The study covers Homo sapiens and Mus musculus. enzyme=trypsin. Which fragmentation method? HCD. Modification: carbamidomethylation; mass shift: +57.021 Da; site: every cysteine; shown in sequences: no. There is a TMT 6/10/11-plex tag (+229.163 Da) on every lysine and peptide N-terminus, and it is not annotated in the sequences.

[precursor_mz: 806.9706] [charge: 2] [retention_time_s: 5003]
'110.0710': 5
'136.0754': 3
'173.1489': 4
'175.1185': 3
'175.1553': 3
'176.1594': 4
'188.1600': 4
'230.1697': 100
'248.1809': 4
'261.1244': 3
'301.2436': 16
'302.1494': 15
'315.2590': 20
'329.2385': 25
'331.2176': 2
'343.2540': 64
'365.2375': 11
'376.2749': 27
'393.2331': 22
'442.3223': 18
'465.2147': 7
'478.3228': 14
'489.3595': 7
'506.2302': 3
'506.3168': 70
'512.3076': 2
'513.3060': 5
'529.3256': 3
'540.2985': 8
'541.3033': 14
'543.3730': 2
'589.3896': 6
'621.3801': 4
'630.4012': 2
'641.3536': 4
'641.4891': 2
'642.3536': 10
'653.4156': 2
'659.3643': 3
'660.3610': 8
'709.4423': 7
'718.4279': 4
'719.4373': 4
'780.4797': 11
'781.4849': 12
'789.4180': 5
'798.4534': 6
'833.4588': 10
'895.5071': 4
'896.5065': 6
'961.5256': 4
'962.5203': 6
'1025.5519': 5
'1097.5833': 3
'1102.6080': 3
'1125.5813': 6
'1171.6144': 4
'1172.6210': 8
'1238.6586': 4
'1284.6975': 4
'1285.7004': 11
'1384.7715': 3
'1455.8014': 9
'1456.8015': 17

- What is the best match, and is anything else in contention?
  VLFEDAGYLK
Reliability: confident
Could also be: none

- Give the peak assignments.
  Y immonium at 136.0754, tag ion at 230.1697, a1 at 301.2436, b1 at 329.2385, y1 at 376.2749, b2 at 442.3223, y2 at 489.3595, b3 at 589.3896, y4 at 709.4423, b4 at 718.4279, y5 at 780.4797, p-NH3++ at 798.4534, b5 at 833.4588, y6 at 895.5071, b7 at 961.5256, y8 at 1171.6144, y9 at 1284.6975

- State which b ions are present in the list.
  b1, b2, b3, b4, b5 and b7.

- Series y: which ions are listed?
  y1, y2, y4, y5, y6, y8 and y9.